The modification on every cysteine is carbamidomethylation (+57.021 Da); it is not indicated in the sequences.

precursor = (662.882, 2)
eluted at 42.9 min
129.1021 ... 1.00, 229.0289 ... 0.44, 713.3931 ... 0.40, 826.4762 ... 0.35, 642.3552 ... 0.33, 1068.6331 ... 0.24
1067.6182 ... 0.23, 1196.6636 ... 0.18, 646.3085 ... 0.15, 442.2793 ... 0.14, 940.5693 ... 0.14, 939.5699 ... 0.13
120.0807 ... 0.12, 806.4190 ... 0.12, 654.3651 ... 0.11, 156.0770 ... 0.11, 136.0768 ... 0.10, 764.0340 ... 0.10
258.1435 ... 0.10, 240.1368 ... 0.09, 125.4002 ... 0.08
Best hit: KEQLLAAEPVRA [0.99]
Modified residues: none
Chemical formula: C58H101N17O18
Calculated monoisotopic mass: 1323.7510 Da
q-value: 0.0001
From protein: UBX domain-containing protein 6 (UBXN6, Q9BZV1)
Observed mass: 1323.749 Da
Order not shown by the fragments: A7-E8, P9-A12
Peak labels: y4 442.2793, y6 642.3552, y7 713.3931, y8 826.4762, y9 939.5699, y10 1067.6182, y11 1196.6636, b2 258.1435, b2-H2O 240.1368, p-NH3 2+ 654.3651, y9 13C 940.5693

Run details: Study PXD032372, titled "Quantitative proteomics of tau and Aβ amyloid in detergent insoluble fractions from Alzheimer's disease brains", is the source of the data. Biological source: Homo sapiens. Conditions of this sample: material: frontal cortex; clinical group: Alzheimer's disease. enzyme=Lys-N. Note that the data were acquired on Orbitrap Eclipse with HCD fragmentation.